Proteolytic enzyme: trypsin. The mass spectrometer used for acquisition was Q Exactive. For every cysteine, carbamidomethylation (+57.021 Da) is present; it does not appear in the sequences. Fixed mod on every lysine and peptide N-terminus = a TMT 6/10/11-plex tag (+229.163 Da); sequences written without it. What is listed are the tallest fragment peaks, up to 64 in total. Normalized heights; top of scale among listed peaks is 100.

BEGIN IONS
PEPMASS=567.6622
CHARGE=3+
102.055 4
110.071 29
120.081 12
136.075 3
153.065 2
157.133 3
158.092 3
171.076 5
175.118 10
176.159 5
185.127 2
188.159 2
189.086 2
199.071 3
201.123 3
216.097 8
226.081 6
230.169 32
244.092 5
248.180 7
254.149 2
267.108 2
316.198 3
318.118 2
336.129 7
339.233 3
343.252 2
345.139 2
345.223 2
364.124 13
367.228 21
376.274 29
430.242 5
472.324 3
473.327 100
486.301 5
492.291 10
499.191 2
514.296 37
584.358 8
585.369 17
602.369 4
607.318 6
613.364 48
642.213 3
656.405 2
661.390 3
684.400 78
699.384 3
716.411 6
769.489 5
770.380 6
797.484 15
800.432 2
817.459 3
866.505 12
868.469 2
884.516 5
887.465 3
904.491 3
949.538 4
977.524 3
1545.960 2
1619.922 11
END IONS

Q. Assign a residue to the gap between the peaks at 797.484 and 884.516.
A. Measured gap 87.032 versus residue mass 87.032: a match to serine (S).

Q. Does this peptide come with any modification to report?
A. The answer is no.

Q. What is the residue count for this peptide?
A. It contains 11 residues.

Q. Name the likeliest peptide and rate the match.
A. HFVALSTNEPK
How sure: 99%
Lower-ranked matches: none

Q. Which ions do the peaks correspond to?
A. {"immonium E": 102.055, "immonium H": 110.071, "immonium F": 120.081, "internal-AL-CO": 157.133, "internal-ST-H2O": 171.076, "internal-AL": 185.127, "internal-ST": 189.086, "internal-LS": 201.123, "internal-TN": 216.097, "internal-NE-H2O": 226.081, "cleaved tag": 230.169, "internal-NE": 244.092, "a1": 339.233, "internal-TNE": 345.139, "b1": 367.228, "y1": 376.274, "y2": 473.327, "a2": 486.301, "b2": 514.296, "y3-H2O": 584.358, "a3": 585.369, "y3": 602.369, "b3": 613.364, "a4": 656.405, "b4": 684.400, "y4-NH3": 699.384, "y4": 716.411, "a5": 769.489, "b5": 797.484, "y5-NH3": 800.432, "y5": 817.459, "b6-H2O": 866.505, "b6": 884.516, "y6-NH3": 887.465, "y6": 904.491}